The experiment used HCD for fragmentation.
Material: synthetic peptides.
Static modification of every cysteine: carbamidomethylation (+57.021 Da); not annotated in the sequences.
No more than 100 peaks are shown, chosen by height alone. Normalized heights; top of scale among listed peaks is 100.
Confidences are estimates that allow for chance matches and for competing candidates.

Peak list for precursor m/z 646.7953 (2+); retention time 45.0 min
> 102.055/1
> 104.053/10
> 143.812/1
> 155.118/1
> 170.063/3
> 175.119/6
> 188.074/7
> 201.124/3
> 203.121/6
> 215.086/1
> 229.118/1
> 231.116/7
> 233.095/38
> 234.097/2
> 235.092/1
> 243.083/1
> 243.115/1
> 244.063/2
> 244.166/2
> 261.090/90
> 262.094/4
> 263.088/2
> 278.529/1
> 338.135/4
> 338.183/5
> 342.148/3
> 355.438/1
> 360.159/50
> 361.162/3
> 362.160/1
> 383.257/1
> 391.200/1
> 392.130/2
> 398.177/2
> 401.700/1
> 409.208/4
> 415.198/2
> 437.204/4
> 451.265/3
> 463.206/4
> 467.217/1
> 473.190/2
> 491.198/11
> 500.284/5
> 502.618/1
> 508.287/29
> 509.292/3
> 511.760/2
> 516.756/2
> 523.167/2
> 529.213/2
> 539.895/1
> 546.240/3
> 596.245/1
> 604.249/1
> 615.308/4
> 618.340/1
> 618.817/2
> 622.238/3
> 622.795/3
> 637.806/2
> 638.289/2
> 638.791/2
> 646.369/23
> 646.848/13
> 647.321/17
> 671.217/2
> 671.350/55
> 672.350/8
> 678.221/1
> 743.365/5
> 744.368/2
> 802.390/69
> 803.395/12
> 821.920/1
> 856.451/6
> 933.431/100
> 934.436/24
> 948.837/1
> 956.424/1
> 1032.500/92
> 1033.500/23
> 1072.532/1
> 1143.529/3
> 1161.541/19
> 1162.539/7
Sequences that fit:
1. MEVMMYGLYR (prob. 99%)
Formula: C57H89N13O15S3 | Theoretical neutral mass: 1291.5763 Da | Precursor error: -0.2 ppm | Matched intensity: 82% | Bonds covered: 9 of 9 | Residues whose order the peaks leave open: none
Identified fragments: y(1)+ 175.119; y(2)+ 338.183; y(3)+ 451.265; y(4)+ 508.287; y(5)+ 671.350; y(6)+ 802.390; y(6)++ 401.700; y(7)+ 933.431; y(7)++ 467.217; y(8)+ 1032.500; y(8)++ 516.756; y(9)+ 1161.541; b(2)+ 261.090; b(3)+ 360.159; b(4)+ 491.198; b(5)+ 622.238; y(9)-H2O+ 1143.529; b(3)-H2O+ 342.148; b(4)-H2O+ 473.190; a(2)+ 233.095; a(4)+ 463.206; internal-EV-CO 201.124; internal-VM-CO 203.121; internal-EV 229.118; internal-VM 231.116; internal-MM-CO 235.092; internal-MM 263.088; Imm-E 102.055; Imm-M 104.053; a(2)+ 13C 234.097; b(2)+ 13C 262.094; b(3)+ 13C 361.162; y(4)+ 13C 509.292; y(5)+ 13C 672.350; y(6)+ 13C 803.395; y(7)+ 13C 934.436; y(8)+ 13C 1033.500; y(9)+ 13C 1162.539